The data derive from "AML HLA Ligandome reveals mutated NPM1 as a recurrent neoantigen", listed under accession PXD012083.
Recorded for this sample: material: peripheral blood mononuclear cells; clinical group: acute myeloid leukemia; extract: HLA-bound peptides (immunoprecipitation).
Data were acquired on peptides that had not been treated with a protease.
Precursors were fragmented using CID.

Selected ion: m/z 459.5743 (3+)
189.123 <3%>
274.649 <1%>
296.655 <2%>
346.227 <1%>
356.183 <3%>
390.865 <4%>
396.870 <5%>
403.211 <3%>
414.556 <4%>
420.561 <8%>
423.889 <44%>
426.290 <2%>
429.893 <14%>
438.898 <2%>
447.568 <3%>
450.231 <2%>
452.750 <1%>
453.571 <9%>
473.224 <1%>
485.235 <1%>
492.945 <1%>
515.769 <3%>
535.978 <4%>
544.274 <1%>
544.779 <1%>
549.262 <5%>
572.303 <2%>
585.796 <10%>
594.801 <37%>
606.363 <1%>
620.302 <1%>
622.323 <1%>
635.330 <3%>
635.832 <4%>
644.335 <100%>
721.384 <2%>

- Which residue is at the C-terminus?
  Alanine, written A.

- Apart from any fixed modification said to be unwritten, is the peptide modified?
  No, none.

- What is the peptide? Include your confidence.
  GMRGAFGKPQGTVA
Confidence in the match: 0.99

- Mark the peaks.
  189.123: y2, 572.303: y6, 452.750: y9^2+, 473.224: b5, 620.302: b6, 403.211: b8^2+, 515.769: b10^2+, 544.274: b11^2+, 594.801: b12^2+, 644.335: b13^2+, 585.796: b12-H2O^2+, 635.330: b13-H2O^2+, 635.832: b13-NH3^2+, 453.571: parent-H2O^3+, 544.779: b11^2+ 13C